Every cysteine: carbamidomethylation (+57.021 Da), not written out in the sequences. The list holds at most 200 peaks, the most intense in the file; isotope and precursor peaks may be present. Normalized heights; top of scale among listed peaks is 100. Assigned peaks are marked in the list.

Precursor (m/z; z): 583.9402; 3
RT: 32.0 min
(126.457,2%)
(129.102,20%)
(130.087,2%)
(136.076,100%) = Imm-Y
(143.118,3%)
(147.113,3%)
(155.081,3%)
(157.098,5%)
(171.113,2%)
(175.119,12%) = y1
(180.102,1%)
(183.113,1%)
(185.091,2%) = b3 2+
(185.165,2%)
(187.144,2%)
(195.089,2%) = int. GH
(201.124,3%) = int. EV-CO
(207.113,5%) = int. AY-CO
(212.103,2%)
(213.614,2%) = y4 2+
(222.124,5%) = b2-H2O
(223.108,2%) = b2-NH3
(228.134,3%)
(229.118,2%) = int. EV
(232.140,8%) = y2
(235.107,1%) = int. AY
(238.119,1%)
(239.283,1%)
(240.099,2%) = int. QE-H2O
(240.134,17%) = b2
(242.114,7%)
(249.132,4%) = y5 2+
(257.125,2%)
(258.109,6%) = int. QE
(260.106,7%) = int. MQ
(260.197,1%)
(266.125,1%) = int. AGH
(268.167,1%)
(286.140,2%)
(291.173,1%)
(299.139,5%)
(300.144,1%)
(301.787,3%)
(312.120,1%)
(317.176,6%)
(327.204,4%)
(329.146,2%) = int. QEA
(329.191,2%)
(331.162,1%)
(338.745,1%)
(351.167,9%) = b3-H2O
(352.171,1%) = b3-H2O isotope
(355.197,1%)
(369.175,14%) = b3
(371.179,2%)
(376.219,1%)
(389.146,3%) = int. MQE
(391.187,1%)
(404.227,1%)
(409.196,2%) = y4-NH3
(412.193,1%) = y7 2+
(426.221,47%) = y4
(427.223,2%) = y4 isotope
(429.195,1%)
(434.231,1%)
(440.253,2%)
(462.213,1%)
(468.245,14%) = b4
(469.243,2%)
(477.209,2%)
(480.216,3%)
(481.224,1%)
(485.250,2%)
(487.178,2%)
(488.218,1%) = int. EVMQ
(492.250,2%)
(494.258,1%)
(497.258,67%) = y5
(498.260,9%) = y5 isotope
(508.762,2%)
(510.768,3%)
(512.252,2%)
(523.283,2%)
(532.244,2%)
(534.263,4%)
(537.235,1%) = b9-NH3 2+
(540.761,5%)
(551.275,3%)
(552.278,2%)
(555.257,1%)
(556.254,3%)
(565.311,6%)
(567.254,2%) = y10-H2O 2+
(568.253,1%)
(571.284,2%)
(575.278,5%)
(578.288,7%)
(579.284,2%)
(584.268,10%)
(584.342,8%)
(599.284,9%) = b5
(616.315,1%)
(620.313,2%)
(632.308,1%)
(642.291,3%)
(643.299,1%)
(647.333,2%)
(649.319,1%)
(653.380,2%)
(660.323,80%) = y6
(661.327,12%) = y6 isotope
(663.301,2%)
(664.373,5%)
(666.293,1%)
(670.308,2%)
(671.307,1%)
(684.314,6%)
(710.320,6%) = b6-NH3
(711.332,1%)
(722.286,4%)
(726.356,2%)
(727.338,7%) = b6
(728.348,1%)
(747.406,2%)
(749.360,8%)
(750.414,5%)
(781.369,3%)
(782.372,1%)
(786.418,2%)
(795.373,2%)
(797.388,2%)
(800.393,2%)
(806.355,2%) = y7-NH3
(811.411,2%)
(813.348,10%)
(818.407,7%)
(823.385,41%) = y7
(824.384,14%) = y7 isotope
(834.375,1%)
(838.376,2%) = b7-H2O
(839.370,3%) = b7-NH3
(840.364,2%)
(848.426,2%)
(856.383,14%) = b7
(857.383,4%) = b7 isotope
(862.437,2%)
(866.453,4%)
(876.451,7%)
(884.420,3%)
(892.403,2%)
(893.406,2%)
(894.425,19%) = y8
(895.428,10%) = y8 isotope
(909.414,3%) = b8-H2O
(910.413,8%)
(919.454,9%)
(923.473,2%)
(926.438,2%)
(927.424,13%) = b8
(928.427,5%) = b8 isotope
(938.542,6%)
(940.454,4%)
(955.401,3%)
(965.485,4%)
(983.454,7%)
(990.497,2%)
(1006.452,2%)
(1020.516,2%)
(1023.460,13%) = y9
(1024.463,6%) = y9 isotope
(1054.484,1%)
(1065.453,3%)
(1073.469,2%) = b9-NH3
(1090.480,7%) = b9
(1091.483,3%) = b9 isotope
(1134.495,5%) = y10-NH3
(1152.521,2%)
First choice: (-17.03)-QKEVMQEAYYAGHGR
Estimated probability: 0.99
Formula: C76H112N22O24S; Mass error: +2.7 ppm; Backbone bonds with an ion: 12 of 14; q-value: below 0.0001; Taxon: Sordaria macrospora; Measured neutral mass: 1748.799 Da
Probable co-eluting peptide: SGAGIYNPAAAGAAGSSTAR/3 at m/z 583.96, with 578.29: y6, 848.43: y10, 919.45: y11, 990.50: y12

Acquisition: Sample species: Sordaria macrospora. Sample details: strain: R19027 (wild type); genotype: wild type; genome: PRJNA391581; material: mycelium; time: 7 days; medium: BMM liquid medium; method: trypsin digestion, pH 8. Peptides were generated by digestion with trypsin.